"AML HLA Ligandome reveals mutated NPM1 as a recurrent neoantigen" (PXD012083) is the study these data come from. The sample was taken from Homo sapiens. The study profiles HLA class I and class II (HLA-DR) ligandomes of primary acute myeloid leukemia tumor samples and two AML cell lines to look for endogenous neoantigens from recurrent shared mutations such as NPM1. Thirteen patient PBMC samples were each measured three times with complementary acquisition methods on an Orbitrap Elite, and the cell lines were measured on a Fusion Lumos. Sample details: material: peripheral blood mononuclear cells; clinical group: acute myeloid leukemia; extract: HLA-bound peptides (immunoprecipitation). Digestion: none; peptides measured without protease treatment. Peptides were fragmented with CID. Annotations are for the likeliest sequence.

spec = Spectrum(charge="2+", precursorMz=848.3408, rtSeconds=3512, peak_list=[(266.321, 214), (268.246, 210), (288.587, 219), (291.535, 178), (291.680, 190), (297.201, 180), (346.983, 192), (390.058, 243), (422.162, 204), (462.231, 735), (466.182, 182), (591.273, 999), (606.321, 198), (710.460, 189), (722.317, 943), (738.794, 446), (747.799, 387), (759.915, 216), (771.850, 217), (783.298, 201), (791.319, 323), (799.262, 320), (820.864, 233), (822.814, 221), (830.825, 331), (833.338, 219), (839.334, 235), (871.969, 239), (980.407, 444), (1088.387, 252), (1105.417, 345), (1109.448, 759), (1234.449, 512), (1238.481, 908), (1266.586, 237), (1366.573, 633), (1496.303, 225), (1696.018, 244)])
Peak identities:
- 462.231: y4
- 591.273: y5
- 722.317: y6
- 738.794: y12-H2O^2
- 747.799: y12^2
- 791.319: y13^2
- 833.338: y7-H2O
- 839.334: parent-H2O^2
- 980.407: y8
- 1088.387: b9-NH3
- 1105.417: b9
- 1109.448: y9
- 1234.449: b10
- 1238.481: y10
What it could be:
1. NSQQEEEEMETDAR (confident)
Modified residues: none
Theoretical neutral mass: 1694.6690 Da
Precursor error: -1.1 ppm
Intensity explained: 57%
Bonds covered: 8 of 13
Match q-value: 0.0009
Species: Homo sapiens
Order not fixed by the main ion series: T11-R14